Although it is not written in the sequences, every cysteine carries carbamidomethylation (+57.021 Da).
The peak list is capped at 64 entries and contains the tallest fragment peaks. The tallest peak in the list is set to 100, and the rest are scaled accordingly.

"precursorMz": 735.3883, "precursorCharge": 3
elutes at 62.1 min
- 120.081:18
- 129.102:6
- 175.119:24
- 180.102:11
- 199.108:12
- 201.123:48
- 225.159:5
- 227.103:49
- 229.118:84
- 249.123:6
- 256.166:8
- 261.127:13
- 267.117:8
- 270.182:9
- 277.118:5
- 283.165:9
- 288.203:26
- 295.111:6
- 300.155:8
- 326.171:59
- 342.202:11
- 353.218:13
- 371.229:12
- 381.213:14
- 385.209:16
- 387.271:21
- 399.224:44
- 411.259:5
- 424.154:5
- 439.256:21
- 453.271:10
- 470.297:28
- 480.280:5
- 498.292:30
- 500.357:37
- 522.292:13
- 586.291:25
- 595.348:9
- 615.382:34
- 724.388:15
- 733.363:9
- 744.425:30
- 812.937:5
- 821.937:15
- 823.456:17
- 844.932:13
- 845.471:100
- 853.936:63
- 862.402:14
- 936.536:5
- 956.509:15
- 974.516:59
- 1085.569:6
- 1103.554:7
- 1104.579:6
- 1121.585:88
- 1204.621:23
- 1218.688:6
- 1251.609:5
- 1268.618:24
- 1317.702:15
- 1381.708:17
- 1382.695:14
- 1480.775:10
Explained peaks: Imm-F (120.081), y1 (175.119), int PE-28 (199.108), a2 (201.123), int PE (227.103), b2 (229.118), int FE-28 (249.123), int LM[Oxidation] (261.127), int M[Oxidation]F-28 (267.117), int LGV (270.182), int FE (277.118), y2 (288.203), int M[Oxidation]F (295.111), int ELG (300.155), int VPE (326.171), b3 (342.202), a4 (371.229), b4-18 (381.213), y3 (387.271), b4 (399.224), int M[Oxidation]FE (424.154), int PEVL (439.256), a5 (470.297), b5-18 (480.280), b5 (498.292), y4 (500.357), int PEVLM[Oxidation] (586.291), b6 (595.348), y5 (615.382), b7 (724.388), int PEVLM[Oxidation]F (733.363), y6 (744.425), y14-64^2+ (821.937), b8 (823.456), y14-18^2+ (844.932), y7 (845.471), y14^2+ (853.936), b9 (936.536), y8-18 (956.509), y8 (974.516), y9 (1121.585), y10-64 (1204.621), y10 (1268.618), y11-64 (1317.702), y11 (1381.708), y12 (1480.775)
Call: VELGVPEVLM[Oxidation]FETEDLVLR (very high, 99%)
Calculated monoisotopic mass: 2203.1446 Da; Precursor mass error: -0.7 ppm; Bonds covered: 17 of 18; Protein's organism: Homo sapiens; Measured neutral mass: 2203.143 Da

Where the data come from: Species of origin: Homo sapiens. Proteins were subjected to digestion with trypsin. The method of fragmentation was HCD.